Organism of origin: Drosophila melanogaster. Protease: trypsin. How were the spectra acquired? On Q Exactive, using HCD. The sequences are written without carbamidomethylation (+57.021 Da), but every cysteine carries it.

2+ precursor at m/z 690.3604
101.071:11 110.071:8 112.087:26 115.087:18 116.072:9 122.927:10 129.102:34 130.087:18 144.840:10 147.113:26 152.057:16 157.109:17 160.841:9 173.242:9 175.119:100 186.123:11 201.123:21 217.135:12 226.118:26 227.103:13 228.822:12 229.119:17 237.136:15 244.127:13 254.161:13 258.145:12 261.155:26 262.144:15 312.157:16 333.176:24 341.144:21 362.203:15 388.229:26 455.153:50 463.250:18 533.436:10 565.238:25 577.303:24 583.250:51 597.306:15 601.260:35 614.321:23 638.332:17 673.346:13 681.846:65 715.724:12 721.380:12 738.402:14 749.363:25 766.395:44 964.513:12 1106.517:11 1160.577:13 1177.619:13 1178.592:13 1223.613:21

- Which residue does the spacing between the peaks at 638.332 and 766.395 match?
  The two peaks differ by 128.063; this matches glutamine (Q), residue mass 128.059.

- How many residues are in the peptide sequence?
  It contains 11 residues.

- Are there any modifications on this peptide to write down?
  No modification to report.

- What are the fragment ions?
  175.119 is y1 +R, 388.229 is y3 +NV, 614.321 is y5 +PE, 1223.613 is y10, 254.161 is b2 +RP, 638.332 is b5 +QQQ, 766.395 is b6 +Q, 1106.517 is b9 +PEN, 157.109 is y1-18, 597.306 is y5-17, 237.136 is b2-17, 749.363 is b6-17, 738.402 is a6, 681.846 is parent-17^2+, 341.144 is internal PEN, 101.071 is Q immonium, 112.087 is R-17 immonium

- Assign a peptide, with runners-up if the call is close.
  RPQQQQPENVR (0.99)

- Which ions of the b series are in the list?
  b2, b5, b6 and b9.